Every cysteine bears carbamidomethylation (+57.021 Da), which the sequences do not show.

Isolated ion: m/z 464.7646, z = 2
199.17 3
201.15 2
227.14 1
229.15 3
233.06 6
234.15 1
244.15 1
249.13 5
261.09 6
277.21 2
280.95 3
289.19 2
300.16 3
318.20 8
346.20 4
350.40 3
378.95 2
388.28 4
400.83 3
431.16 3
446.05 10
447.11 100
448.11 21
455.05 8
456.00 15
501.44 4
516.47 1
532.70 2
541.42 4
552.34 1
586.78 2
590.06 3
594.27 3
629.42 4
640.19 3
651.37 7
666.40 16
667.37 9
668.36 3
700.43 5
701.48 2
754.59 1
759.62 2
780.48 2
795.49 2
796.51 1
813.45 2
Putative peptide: DLAQLVNR, probability 90%
Mods: none
Theoretical neutral mass: 927.5138 Da
Backbone bonds with an ion: 5 of 7
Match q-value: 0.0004
Neutral mass: 927.515 Da
Identified fragments: 289.19 y2, 388.28 y3, 501.44 y4, 629.42 y5, 700.43 y6, 229.15 b2, 300.16 b3, 541.42 b5, 795.49 y7-H2O, 456.00 parent-H2O++, 701.48 y6 isotope

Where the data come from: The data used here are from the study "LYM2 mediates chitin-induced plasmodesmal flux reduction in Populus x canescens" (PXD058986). Source organism: Populus tremula x Populus alba. Conditions of this sample: strain: INRA 717-1B4; material: leaf; extract: chitin bead affinity pull-down, SDS-PAGE gel slice in-gel tryptic digest. Proteolysis was carried out with trypsin. These spectra were measured on LTQ Orbitrap Velos. Fragment tolerance: 0.5 m/z.